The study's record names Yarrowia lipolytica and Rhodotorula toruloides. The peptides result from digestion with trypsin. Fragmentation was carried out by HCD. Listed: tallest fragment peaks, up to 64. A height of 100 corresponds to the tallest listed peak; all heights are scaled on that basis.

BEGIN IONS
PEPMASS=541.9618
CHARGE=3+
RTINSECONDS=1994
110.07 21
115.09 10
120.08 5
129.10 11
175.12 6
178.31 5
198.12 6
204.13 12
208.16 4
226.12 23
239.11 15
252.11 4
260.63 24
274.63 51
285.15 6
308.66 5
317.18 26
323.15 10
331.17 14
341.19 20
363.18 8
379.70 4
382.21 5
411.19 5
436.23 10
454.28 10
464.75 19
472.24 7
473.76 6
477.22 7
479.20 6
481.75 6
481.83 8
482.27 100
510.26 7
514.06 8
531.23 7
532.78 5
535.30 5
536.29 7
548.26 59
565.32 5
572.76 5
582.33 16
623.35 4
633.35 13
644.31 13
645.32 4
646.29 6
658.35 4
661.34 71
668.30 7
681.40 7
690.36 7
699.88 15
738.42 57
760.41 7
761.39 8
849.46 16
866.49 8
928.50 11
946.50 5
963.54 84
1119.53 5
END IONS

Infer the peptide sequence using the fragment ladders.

At charge 3+, a precursor m/z of 541.9618 gives a neutral mass of 1622.864 Da.

y ions in order from the C-terminus, measured from water plus a proton (19.018):
y2 204.13: +185.11 = a gap that fits G + K (order open)
y3 341.19: +137.06 = H
y4 454.28: +113.09 = L/I
y5 582.33: +128.05 = Q
y6 681.40: +99.07 = V
y7 738.42: +57.02 = G
y8 866.49: +128.07 = Q
y9 963.54: +97.05 = P
Subtract the last y ion from the whole peptide (MH+): 660.33 = residues not identified by this step

The b ladder begins at 1.007 (a proton) and is read from the N-terminus:
b2 226.12: +225.11 = a gap that fits P + Q (order open)
b3 363.18: +137.06 = H
b4 477.22: +114.04 = N
b5 548.26: +71.04 = A
b6 661.34: +113.08 = L/I

Combined: (225.11 Da)HNALPQGVQLH(185.11 Da). These steps give only the mass of each gap. Leu and Ile weigh the same, so both are written L.

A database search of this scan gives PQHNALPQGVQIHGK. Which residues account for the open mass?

225.11 Da is PQ, whose residues add up to 225.111.
185.11 Da is GK, whose residues add up to 185.116.
Total: 1622.864 Da calculated, 1622.864 Da from the precursor.

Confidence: firm, 99%
Assigned peaks:
204.13 y2 +GK
341.19 y3 +H
454.28 y4 +I
582.33 y5 +Q
681.40 y6 +V
738.42 y7 +G
866.49 y8 +Q
963.54 y9 +P
482.27 y9 2+
699.88 y13 2+
226.12 b2 +PQ
363.18 b3 +H
477.22 b4 +N
239.11 b4 2+
548.26 b5 +A
274.63 b5 2+
661.34 b6 +L
331.17 b6 2+
379.70 b7 2+ +P
472.24 b9 2+ +QG
129.10 y1-H2O
565.32 y5-NH3
849.46 y8-NH3
946.50 y9-NH3
473.76 y9-NH3 2+
531.23 b5-NH3
644.31 b6-NH3
633.35 b12-H2O 2+
198.12 a2
536.29 parent-NH3 3+
252.11 int. HN
285.15 int. QGV
382.21 int. PQGV
436.23 int. HNAL
510.26 int. PQGVQ
110.07 immonium H